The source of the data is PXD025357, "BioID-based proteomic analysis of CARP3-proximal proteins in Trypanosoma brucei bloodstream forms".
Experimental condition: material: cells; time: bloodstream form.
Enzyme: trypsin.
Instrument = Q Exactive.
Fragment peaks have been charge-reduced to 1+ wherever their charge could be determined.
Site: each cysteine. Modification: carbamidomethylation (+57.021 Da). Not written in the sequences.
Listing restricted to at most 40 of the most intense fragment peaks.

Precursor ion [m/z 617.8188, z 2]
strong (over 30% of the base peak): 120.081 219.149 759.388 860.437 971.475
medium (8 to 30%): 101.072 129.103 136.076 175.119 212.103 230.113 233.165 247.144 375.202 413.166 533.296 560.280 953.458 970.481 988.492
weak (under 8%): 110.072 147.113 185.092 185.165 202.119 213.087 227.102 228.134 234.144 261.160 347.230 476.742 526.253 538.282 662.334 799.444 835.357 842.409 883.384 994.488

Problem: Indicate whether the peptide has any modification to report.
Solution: None.

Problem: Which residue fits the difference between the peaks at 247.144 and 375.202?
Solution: Measured gap 128.058 versus residue mass 128.059: a match to glutamine (Q).

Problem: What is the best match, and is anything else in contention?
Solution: FVQTPEGELSK
Chance of being right: 0.99

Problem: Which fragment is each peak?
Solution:
y7+ 759.39
a2+ 219.15
imm. F 120.08
y8+ 860.44
y9-NH3+ 971.48
y9-H2O+ 970.48
y1-H2O+ 129.10
imm. Q 101.07
b2+ 247.14
y9+ 988.49
y5+ 533.30
b3+ 375.20
internal-QT-H2O 212.10
internal-PEGE 413.17
internal-QT 230.11
y2+ 234.14
internal-PEGEL 526.25
y3+ 347.23
y1+ 147.11
y6+ 662.33
internal-PE 227.10
internal-VQ 228.13
internal-QT-CO 202.12

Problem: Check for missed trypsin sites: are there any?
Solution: No missed sites.

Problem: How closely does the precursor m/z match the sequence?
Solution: The m/z should be 617.8193 in theory, so the error is -0.9 ppm.

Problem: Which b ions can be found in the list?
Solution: b2 and b3.

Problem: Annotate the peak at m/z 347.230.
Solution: The annotation at m/z 347.230 is y3+, which stands for the last 3 residues (LSK), charge 1+.